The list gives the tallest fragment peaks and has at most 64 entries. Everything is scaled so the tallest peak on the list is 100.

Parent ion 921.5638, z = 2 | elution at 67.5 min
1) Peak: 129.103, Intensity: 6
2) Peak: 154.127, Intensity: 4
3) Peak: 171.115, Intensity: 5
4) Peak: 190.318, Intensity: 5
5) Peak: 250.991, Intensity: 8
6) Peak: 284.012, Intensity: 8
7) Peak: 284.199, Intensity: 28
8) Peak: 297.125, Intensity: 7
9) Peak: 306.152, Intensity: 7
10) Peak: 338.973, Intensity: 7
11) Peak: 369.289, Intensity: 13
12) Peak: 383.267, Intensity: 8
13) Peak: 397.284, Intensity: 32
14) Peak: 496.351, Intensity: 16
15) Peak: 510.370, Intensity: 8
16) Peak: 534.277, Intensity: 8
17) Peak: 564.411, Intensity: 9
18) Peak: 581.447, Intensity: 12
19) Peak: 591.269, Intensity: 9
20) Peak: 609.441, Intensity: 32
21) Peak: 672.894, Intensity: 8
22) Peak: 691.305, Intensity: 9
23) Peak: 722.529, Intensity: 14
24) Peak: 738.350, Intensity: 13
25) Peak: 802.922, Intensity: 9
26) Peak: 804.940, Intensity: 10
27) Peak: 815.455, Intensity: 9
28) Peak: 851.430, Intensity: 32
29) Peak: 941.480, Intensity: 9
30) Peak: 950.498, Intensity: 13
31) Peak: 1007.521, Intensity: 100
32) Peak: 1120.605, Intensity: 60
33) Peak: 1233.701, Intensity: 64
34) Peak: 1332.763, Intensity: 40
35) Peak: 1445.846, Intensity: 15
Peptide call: LGLLLVILGVIFMNGNR
How sure: very strong
Chemical formula: C86H148N22O20S
Monoisotopic mass: 1841.0961 Da
Precursor error: +9.2 ppm
Matched intensity: 78%
Bond coverage: 11 of 16
Protein match: Melanoma-associated antigen D1 (MAGED1, Q9Y5V3)
Location: 560-576
Species: Homo sapiens
Observed mass: 1841.113 Da
Peak identities:
m/z 1007.521: y9
m/z 1233.701: y11
m/z 1120.605: y10
m/z 1332.763: y12
m/z 397.284: b4
m/z 851.430: y7
m/z 609.441: b6
m/z 284.199: b3
m/z 1445.846: y13
m/z 722.529: b7
m/z 950.498: y8
m/z 738.350: y6
m/z 369.289: a4
m/z 581.447: a6
m/z 591.269: y5
m/z 510.370: b5
m/z 383.267: int VILG
m/z 171.115: b2

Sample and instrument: Organism: Homo sapiens. Protease for the digest: trypsin. Fragmentation mode: HCD.